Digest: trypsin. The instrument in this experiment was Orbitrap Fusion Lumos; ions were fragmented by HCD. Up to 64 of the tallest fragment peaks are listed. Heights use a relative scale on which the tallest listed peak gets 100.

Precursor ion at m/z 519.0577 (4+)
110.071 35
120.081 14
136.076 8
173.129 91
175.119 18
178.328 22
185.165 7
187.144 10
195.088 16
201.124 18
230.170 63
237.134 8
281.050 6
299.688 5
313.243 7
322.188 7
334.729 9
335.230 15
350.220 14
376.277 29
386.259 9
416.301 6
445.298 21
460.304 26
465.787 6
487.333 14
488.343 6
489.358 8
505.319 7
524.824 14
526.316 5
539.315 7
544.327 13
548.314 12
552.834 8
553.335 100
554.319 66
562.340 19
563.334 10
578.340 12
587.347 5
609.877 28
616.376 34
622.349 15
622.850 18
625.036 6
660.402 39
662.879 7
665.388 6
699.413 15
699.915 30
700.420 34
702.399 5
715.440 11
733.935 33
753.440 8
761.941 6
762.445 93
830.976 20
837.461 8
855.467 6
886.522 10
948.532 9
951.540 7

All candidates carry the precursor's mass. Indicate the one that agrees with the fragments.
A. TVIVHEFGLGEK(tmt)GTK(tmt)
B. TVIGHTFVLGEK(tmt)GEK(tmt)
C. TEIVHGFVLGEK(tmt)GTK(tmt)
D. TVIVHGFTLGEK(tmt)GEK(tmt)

Best fit: D

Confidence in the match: almost certain
Peak labels:
- imm H, 110.07
- imm F, 120.08
- a2, 173.13
- internal-HG, 195.09
- b2, 201.12
- cleaved tag, 230.17
- internal-VH, 237.13
- y5+++, 350.22
- y1, 376.28
- y4++, 460.30
- y2, 505.32
- y5++, 524.82
- y3-H2O, 544.33
- y6++, 553.34
- y11+++, 554.32
- y3, 562.34
- y12+++, 587.35
- y7++, 609.88
- y13+++, 625.04
- y8++, 660.40
- y9++, 733.94
- y10-H2O++, 753.44
- y10++, 762.45
- y11++, 830.98
- b8-H2O, 837.46
- b8, 855.47